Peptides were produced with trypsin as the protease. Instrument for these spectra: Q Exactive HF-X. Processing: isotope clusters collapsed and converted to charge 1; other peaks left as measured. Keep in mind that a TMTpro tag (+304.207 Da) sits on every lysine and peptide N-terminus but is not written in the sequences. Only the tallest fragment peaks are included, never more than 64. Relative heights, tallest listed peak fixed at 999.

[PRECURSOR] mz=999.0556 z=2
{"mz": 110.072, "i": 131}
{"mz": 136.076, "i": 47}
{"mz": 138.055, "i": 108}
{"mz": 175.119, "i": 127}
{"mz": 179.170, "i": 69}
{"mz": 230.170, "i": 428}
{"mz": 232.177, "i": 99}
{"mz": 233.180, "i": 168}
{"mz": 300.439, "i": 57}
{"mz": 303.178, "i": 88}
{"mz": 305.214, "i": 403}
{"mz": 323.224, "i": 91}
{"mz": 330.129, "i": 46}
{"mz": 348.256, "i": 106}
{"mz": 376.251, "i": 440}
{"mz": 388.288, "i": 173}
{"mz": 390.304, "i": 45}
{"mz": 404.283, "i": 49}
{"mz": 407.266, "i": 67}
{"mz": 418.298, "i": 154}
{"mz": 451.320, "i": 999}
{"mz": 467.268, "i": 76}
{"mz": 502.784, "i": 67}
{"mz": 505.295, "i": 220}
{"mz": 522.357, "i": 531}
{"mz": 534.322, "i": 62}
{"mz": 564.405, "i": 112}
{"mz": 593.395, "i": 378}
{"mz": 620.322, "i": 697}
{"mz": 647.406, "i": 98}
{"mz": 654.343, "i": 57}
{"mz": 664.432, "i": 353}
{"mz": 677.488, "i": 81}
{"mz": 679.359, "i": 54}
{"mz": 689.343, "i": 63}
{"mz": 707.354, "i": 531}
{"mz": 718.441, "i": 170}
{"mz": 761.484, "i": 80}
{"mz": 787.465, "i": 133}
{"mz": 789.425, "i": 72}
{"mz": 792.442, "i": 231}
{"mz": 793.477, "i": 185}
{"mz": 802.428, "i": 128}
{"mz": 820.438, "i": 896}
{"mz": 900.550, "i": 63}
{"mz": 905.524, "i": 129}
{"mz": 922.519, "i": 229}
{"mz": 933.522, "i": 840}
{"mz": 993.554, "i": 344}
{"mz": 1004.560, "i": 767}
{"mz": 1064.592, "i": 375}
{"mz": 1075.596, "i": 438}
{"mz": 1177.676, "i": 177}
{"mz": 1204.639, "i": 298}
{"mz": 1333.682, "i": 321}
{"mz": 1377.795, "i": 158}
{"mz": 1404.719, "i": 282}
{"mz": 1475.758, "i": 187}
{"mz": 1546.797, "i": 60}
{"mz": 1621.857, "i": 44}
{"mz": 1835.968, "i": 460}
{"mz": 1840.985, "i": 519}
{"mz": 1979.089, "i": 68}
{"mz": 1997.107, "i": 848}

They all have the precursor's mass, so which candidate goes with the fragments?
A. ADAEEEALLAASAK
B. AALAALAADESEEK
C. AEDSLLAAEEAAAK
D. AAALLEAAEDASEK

(C)
b and y ion matches: 6 for A, 4 for B, 24 for C and 4 for D.

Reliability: 99%
Assignments:
cleaved tag: 305.214
int AEE: 330.129
a1+: 348.256
b1+: 376.251
y1+: 451.320
b2+: 505.295
y2+: 522.357
y3+: 593.395
b3+: 620.322
y4-NH3+: 647.406
y4+: 664.432
a4+: 679.359
b4-H2O+: 689.343
b4+: 707.354
a5+: 792.442
y5+: 793.477
b5-H2O+: 802.428
b5+: 820.438
a6+: 905.524
y6+: 922.519
b6+: 933.522
y7+: 993.554
b7+: 1004.560
y8+: 1064.592
b8+: 1075.596
y9+: 1177.676
b9+: 1204.639
b10+: 1333.682
y11+: 1377.795
b11+: 1404.719
b12+: 1475.758
b13+: 1546.797
y13+: 1621.857
parent+: 1997.107